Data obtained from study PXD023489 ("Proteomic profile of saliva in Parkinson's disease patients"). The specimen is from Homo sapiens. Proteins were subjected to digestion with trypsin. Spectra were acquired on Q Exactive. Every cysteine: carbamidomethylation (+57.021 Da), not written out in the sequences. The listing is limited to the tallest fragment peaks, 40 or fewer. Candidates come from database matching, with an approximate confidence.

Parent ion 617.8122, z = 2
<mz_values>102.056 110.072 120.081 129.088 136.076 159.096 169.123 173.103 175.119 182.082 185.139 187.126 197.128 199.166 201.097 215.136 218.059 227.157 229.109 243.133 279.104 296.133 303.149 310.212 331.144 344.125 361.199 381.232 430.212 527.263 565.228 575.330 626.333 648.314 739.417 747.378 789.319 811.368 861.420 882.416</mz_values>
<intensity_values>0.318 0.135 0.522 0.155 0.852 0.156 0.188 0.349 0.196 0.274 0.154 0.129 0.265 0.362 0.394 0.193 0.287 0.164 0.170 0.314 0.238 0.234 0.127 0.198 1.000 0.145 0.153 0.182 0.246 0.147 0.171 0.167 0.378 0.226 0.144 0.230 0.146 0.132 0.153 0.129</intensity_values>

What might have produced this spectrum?
CGLVPVLAENY (0.99)

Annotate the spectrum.
102.056: immonium E
136.076: immonium Y
182.082: y1
218.059: b2
303.149: a3
310.212: int. LVP
331.144: b3
430.212: b4
527.263: b5
626.333: b6
739.417: b7

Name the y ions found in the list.
y1.

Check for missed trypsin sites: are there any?
No site was missed.

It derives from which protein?
Lactotransferrin (LTF, P02788), residues 424 to 434; the same sequence is also encoded elsewhere (other genes: 2).

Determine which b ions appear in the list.
b2, b3, b4, b5, b6 and b7.